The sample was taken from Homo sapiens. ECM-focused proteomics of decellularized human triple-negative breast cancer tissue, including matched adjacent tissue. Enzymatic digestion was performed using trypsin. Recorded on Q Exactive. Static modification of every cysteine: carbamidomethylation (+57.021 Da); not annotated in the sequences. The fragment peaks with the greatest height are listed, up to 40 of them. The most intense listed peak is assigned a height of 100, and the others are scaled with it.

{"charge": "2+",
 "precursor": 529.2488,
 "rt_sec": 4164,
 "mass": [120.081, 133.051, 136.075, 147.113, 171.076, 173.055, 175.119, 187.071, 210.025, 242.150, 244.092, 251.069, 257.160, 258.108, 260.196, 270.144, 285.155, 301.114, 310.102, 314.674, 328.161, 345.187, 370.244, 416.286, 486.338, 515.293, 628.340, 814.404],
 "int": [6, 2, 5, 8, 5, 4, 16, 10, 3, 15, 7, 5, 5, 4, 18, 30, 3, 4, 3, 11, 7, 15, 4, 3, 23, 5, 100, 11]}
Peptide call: GDAGEP[+15.9949]GLP[+15.9949]GR
Confidence in the match: favoured
Precursor neutral mass: 1056.483 Da
Fragment ions:
y1	175.119
y3	345.187
y5	515.293
y6	628.340
y6++	314.674
y8	814.404
b2	173.055
b3	244.092
b4	301.114
y3-NH3	328.161
internal-P[+15.9949]G	171.076
internal-DA	187.071
internal-AGE	258.108